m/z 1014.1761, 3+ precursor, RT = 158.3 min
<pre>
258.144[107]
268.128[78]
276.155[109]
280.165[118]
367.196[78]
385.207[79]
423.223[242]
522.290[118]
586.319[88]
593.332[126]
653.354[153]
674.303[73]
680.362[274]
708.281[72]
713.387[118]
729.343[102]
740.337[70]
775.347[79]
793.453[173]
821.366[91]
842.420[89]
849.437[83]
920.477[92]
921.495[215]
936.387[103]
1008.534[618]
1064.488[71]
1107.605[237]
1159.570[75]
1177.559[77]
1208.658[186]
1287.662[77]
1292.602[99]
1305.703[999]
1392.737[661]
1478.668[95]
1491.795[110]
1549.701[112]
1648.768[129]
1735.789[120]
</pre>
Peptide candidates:
* FN[Deamidated]GSTEALDKLDADAVSPTVSQLSAVFEK: 90%
Modified residues: deamidation on N2 | Chemical formula: C133H210N32O49 | Mass error: +4.6 ppm | Matched intensity: 84% | Bonds covered: 20 of 28 | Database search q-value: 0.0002 | Species: Mus musculus | Observed mass: 3039.506 Da | Stretches of unproven order: F1-A7, A13-D14, E28-K29
Assigned peaks: 258.144 y2-H2O, 276.155 y2, 385.207 int. VSPT, 423.223 y3, 522.290 y4, 593.332 y5, 653.354 y12^2, 680.362 y6, 708.281 b7, 775.347 b15^2, 793.453 y7, 821.366 b8, 921.495 y8, 936.387 b9, 1008.534 y9, 1064.488 b10, 1107.605 y10, 1159.570 b11-H2O, 1177.559 b11, 1208.658 y11, 1292.602 b12, 1305.703 y12, 1392.737 y13, 1478.668 b14, 1491.795 y14, 1549.701 b15, 1648.768 b16, 1735.789 b17

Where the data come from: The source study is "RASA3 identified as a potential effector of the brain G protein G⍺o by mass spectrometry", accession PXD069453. The analysed material came from Mus musculus. The sample: material: whole brain lysate immunoprecipitate; treatment: anti-Gαo IP, GDP; dose: 100 µM nucleotide; extract: gel plug in-gel tryptic digest. Enzymatic digestion was performed using trypsin. The fragmentation method was HCD, and the measurements were made on Q Exactive Plus.